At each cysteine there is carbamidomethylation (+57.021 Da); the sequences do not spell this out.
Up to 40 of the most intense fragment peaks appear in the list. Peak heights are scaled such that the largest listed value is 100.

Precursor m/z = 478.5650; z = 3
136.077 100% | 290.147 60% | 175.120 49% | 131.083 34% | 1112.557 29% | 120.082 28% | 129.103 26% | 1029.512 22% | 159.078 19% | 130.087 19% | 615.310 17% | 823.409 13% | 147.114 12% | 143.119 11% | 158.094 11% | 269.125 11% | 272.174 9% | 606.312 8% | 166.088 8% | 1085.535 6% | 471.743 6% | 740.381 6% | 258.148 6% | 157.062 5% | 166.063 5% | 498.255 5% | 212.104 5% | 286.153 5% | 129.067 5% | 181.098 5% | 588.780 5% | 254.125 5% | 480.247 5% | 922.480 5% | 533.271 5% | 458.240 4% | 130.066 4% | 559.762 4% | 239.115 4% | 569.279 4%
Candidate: SAVM(+15.99)SGNRPLDDR
Confidence: near certain
Formula: C56H96N20O22S
Monoisotopic mass: 1432.6729 Da
Mass error: +0.2 ppm
Protein match: Uncharacterized protein C1orf198 (C1orf198, Q9H425)
Location: 13-25
Species: Homo sapiens
Fragment assignments:
| m/z | ion |
|---|---|
| 131.083 | a2 |
| 158.094 | y1-NH3 |
| 159.078 | b2 |
| 175.120 | y1 |
| 258.148 | b3 |
| 290.147 | y2 |
| 471.743 | y8^2+ |
| 588.780 | y10^2+ |
| 615.310 | y5 |
| 1029.512 | b10 |
| 1112.557 | y10-CH4SO |

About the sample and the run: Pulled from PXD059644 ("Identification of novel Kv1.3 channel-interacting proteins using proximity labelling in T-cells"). The sample under study is from Homo sapiens. Conditions of this sample: strain: Jurkat clone E6-1; material: cells; medium: RPMI-1640 with 10% FBS. The sample was digested using trypsin. Instrument used: Q Exactive. Multiply charged fragments may be listed at their singly charged m/z, since the data were charge-deconvoluted.